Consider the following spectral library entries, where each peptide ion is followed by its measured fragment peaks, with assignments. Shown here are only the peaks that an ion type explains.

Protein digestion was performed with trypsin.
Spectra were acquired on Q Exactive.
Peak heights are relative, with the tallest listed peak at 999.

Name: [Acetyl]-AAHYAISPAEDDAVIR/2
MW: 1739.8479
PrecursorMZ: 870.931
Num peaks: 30
158.092 30 y1-17
175.120 190 y1
201.123 37 int(IS)
273.134 64 int(HY-28)
294.156 286 a3
301.130 96 int(HY)
322.151 999 b3
372.166 89 int(AHY)
399.224 64 int(DAVI)
413.166 31 int(PAED)
443.203 28 int(AHYA)
457.221 118 a4
458.308 340 y4
485.215 566 b4
528.194 27 int(PAEDD)
556.252 668 b5
573.336 237 y5
641.342 34 a6
669.336 134 b6
688.363 86 y6
738.358 55 b7-18
756.364 62 b7
888.441 50 y8
985.495 608 y9
1054.515 57 y10-18
1072.527 881 y10
1185.612 508 y11
1256.649 815 y12
1419.713 620 y13
1556.769 55 y14
Certainty: almost certain

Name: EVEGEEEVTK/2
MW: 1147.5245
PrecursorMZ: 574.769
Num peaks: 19
102.055 411 a1
129.102 180 y1-18
147.113 168 y1
201.123 999 a2
211.108 249 b2-18
229.118 150 b2
248.160 314 y2
298.104 113 int(EGE-18)
316.115 83 int(EGE)
340.150 65 b3-18
347.229 179 y3
445.156 83 int(EGEE)
476.271 163 y4
587.302 96 y5-18
605.313 229 y5
734.357 62 y6
791.377 407 y7
902.409 147 y8-18
920.419 305 y8
Certainty: almost certain

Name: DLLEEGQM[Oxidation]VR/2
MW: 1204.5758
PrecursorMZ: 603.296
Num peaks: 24
86.097 685 imm L/I
175.119 284 y1
201.123 999 a2
215.139 225 int(LE-28)
225.122 75 int(LE-18)
229.118 760 b2
241.082 42 int(EE-18)
243.134 249 int(LE)
259.094 44 int(EE)
274.187 94 y2
342.201 159 b3
421.222 86 y3
485.282 62 y4-64
542.305 263 y5-64
549.281 44 y4
606.303 388 y5
671.347 421 y6-64
717.333 45 y6-18
735.345 462 y6
800.390 463 y7-64
846.379 46 y7-18
864.387 386 y7
913.473 148 y8-64
977.473 132 y8
Certainty: almost certain

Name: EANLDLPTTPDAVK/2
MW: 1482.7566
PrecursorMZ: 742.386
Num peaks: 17
129.102 213 y1-18
147.113 196 y1
183.076 108 b2-18
229.155 96 y2-17
284.122 116 int(PDA)
297.120 400 b3-18
315.131 251 b3
343.160 124 int(NLD)
383.190 75 int(PDAV)
410.203 94 b4-18
525.230 67 b5-18
529.298 451 y5
630.345 88 y6
810.430 73 y8-18
828.446 999 y8
941.529 249 y9
1056.558 242 y10
Certainty: almost certain

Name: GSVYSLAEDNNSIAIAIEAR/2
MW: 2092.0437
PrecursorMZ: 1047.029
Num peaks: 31
173.129 37 int(SL-28)
175.119 144 y1
185.129 46 int(LA)
201.124 53 int(SL)
226.119 199 b3-18
244.129 59 b3
246.156 233 y2
251.102 53 int(YS)
375.199 213 y3
476.214 37 b5-18
488.283 173 y4
559.320 552 y5
586.330 270 y11^2
589.299 53 b6-18
672.404 206 y6
743.441 418 y7
856.524 146 y8
943.557 237 y9
1057.602 168 y10
1154.617 55 y11-17
1171.643 415 y11
1269.648 61 y12-17
1286.671 565 y12
1397.698 149 y13-18
1415.713 769 y13
1469.727 117 y14-17
1486.750 999 y14
1599.834 277 y15
1669.844 43 y16-17
1686.867 317 y16
1849.938 46 y17
Certainty: almost certain

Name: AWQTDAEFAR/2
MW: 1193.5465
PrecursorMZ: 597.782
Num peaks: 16
84.045 597 imm E-18
101.071 528 imm Q
102.055 252 imm E
120.081 314 imm F
159.090 872 imm W
175.119 846 y1
230.128 813 a2
258.124 627 b2
393.225 322 y3
522.268 275 y4
593.304 837 y5
708.330 417 y6
809.379 999 y7
919.427 318 y8-18
920.414 427 y8-17
937.438 901 y8
Certainty: almost certain